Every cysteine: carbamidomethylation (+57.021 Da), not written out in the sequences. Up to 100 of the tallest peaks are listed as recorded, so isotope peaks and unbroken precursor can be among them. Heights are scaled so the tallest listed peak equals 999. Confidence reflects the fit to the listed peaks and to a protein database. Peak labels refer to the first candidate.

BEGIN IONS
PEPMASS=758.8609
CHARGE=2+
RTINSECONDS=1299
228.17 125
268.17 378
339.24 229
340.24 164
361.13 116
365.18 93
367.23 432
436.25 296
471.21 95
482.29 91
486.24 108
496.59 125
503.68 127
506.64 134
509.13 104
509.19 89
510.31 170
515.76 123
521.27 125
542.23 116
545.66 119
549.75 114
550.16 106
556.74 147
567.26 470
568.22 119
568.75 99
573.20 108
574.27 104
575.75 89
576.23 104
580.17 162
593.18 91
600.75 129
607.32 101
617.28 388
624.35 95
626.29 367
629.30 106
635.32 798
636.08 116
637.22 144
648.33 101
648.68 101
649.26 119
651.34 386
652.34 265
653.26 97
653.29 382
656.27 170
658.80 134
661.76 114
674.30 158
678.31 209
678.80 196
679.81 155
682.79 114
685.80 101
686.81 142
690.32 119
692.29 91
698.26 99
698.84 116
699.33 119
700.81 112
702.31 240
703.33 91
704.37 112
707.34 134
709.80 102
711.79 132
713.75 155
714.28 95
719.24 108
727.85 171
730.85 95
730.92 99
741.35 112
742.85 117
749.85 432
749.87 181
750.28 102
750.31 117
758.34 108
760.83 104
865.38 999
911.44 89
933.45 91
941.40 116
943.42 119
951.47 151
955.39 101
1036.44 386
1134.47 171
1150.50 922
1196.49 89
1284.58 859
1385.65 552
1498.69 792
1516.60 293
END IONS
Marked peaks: 865.38 -> y7; 1150.50 -> y10; 635.32 -> b7-17; 567.26 -> y4; 367.23 -> b4; 1036.44 -> y9; 268.17 -> b3; 339.24 -> a4; 521.27 -> b6-17; 750.31 -> y6-18; 933.45 -> b10-17; 575.75 -> y10^2+
Ranked matches:
#1 GPLVNGNPNSPYCK (confidence 75%)
Neutral mass: 1515.707 Da

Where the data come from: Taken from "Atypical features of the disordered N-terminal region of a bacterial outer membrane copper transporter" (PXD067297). Source organism: Caulobacter vibrioides NA1000. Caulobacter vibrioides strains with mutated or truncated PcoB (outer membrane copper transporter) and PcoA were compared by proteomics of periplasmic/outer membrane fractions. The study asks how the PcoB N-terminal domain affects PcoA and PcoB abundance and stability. Experimental condition: strain: NA1000; medium: PYE. The enzyme used for digestion was trypsin. Data acquired on timsTOF Pro.